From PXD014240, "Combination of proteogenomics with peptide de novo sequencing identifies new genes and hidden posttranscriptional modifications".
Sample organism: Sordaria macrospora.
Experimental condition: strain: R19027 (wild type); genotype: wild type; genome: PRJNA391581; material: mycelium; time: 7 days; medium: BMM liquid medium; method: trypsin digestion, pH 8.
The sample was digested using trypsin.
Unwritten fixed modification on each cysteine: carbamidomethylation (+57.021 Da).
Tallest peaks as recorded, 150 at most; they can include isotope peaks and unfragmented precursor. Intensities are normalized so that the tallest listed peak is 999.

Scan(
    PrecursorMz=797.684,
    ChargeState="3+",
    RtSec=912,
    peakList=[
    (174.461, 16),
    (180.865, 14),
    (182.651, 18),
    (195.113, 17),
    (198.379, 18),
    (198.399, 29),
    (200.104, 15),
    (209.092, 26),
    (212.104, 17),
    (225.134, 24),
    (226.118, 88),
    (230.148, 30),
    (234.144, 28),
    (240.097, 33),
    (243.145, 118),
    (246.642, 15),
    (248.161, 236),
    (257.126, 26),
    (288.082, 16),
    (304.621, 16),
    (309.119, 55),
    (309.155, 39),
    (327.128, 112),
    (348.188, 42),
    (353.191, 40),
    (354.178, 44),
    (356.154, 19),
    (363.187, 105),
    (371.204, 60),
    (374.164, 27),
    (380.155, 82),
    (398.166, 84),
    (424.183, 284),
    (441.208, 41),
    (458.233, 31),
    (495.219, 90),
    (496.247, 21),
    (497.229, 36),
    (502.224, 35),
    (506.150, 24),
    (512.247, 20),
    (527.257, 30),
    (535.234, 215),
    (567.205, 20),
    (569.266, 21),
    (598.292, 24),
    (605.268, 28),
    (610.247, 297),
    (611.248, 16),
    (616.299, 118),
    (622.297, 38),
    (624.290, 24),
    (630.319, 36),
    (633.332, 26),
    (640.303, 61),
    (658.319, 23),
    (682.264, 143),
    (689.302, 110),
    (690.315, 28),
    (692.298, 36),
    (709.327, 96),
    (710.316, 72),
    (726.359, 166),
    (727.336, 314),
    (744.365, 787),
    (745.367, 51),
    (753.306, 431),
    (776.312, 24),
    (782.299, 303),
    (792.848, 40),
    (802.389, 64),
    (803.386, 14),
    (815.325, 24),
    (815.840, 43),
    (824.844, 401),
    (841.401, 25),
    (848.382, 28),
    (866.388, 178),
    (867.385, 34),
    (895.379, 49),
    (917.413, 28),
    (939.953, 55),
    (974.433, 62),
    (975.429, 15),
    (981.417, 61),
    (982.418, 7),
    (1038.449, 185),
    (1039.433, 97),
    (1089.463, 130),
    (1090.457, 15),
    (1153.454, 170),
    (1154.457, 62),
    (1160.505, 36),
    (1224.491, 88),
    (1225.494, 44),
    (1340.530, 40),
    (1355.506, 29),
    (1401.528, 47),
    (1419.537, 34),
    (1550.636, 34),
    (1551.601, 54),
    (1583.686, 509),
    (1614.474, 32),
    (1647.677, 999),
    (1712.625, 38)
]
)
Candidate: NKQSSAQPPNDADGDIAM(+15.99)GDDTK
ID confidence: 0.99
Monoisotopic mass: 2390.0292 Da; Explained intensity: 73%; Backbone bonds with an ion: 16 of 22; Protein: PCI domain-containing protein (SMACR_03664, A0A8S9A1V5); Position in protein: 26-48; Species: Sordaria macrospora; Residues the ladder does not order: N1-K2, S5-A6, P9-D11, G19-D20, T22-K23
Interpreted peaks: 195.113 int. PP, 200.104 int. AQ, 212.104 int. PN, 225.134 b2-H2O, 226.118 b2-NH3, 230.148 y2-H2O, 243.145 b2, 248.161 y2, 288.082 int. DGD, 309.155 int. PPN, 327.128 int. PND, 353.191 b3-H2O, 354.178 b3-NH3, 363.187 y3, 371.204 b3, 374.164 int. QSSA, 398.166 int. PNDA, 424.183 int. PPND, 441.208 b4-NH3, 458.233 b4, 495.219 int. PPNDA, 527.257 b5-H2O, 535.234 y5, 598.292 b6-H2O, 610.247 int. PPNDAD, 611.248 int. PPNDAD isotope, 616.299 b6, 682.264 y6, 726.359 b7-H2O, 727.336 b7-NH3, 744.365 b7, 745.367 b7 isotope, 753.306 y7, 802.389 y8-CH4SO, 803.386 y8-CH4SO isotope, 815.325 y16-H2O^2, 815.840 y16-NH3^2, 841.401 b8, 848.382 y8-H2O, 866.388 y8, 867.385 y8 isotope, 917.413 y9-CH4SO, 981.417 y9, 982.418 y9 isotope, 1038.449 y10, 1089.463 y11-CH4SO, 1090.457 y11-CH4SO isotope, 1153.454 y11, 1154.457 y11 isotope, 1160.505 y12-CH4SO, 1224.491 y12, 1225.494 y12 isotope, 1550.636 y15, 1583.686 y16-CH4SO, 1647.677 y16